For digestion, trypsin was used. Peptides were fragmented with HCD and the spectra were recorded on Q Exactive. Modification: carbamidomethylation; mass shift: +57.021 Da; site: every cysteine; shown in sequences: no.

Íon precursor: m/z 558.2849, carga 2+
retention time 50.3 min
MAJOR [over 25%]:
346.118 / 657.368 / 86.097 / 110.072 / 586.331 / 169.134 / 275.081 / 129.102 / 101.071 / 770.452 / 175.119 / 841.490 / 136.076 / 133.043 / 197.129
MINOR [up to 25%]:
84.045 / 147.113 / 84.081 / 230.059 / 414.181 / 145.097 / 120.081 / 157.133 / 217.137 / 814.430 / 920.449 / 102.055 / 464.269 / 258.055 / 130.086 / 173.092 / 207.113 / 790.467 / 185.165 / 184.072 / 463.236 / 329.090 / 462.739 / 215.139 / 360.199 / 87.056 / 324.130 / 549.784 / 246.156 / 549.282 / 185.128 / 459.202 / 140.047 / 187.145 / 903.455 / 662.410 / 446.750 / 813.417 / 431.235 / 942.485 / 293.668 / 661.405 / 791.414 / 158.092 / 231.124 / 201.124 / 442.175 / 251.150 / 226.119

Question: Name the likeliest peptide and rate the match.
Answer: CNAIAPVAGSR (0.99)

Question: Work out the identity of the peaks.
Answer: immonium L/I 86.097, immonium N 87.056, a1 133.043, internal AI-CO 157.133, y1-NH3 158.092, internal PV-CO 169.134, y1 175.119, internal AI 185.128, internal PV 197.129, b2-NH3 258.055, b2 275.081, y6++ 293.668, b3-NH3 329.090, b3 346.118, b4-NH3 442.175, b4 459.202, precursor-H2O++ 549.282, precursor-H2O++ isotope 549.784, y6 586.331, y7 657.368, y8 770.452, y9 841.490

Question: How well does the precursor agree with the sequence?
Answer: Calculation gives m/z 558.2849, hence an error of -0.1 ppm.